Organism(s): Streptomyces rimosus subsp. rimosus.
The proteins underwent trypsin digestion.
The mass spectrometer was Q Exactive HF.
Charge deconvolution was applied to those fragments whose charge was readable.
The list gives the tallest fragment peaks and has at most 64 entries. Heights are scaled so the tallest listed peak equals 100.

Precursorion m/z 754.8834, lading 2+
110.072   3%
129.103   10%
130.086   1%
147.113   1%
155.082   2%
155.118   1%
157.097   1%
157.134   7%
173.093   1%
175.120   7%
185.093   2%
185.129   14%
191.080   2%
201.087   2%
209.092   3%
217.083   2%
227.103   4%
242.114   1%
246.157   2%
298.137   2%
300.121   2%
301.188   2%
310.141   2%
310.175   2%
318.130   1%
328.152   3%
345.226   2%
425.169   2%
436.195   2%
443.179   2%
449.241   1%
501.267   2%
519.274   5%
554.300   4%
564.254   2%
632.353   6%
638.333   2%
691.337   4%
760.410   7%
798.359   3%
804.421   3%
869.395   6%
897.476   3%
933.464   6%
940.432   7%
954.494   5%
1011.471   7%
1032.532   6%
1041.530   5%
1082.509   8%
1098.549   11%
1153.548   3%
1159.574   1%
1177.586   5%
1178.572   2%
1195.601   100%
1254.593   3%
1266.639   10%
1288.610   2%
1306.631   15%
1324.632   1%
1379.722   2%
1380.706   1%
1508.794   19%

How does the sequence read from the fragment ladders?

Neutral precursor mass: 1507.752 Da, from m/z 754.8834 at charge 2+.

y series, read from the C-terminus, starting from water plus a proton (19.018):
y1 175.120: +156.102 = R
y2 246.157: +71.037 = A
y4 519.274: +273.117 = a mass that would fit C(+57.02) + L/I, or S + W
y5 632.353: +113.079 = L/I
y6 760.410: +128.057 = Q
y7 897.476: +137.066 = H
y8 954.494: +57.018 = G
y9 1041.530: +87.036 = S
y10 1098.549: +57.019 = G
y11 1195.601: +97.052 = P
y12 1324.632: +129.031 = E
MH+ - last y ion: 184.13 = a mass that would fit A + L/I

What the steps support is [184.13 Da]EPGSGHQL[273.117 Da]AR; they leave the rest open. L stands for leucine or isoleucine, which have the same mass.

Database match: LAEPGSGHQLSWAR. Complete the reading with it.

- LA: calculated 184.121, observed 184.13
- SW: calculated 273.111, observed 273.117
Its calculated mass is 1507.753 Da, and the precursor gives 1507.752.

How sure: very strong, 99%
Identified fragments: 110.07 -> H immonium, 155.08 -> internal-PG, 157.13 -> a2, 173.09 -> internal-AE-CO, 175.12 -> y1, 185.13 -> b2, 201.09 -> internal-AE, 209.09 -> internal-EP-H2O, 227.10 -> internal-EP, 242.11 -> internal-PGS, 246.16 -> y2, 436.20 -> internal-PGSGH, 449.24 -> y7(2+), 519.27 -> y4, 564.25 -> internal-PGSGHQ, 632.35 -> y5, 760.41 -> y6, 897.48 -> y7, 954.49 -> y8, 1041.53 -> y9, 1098.55 -> y10, 1177.59 -> y11-H2O, 1178.57 -> y11-NH3, 1195.60 -> y11, 1306.63 -> y12-H2O, 1324.63 -> y12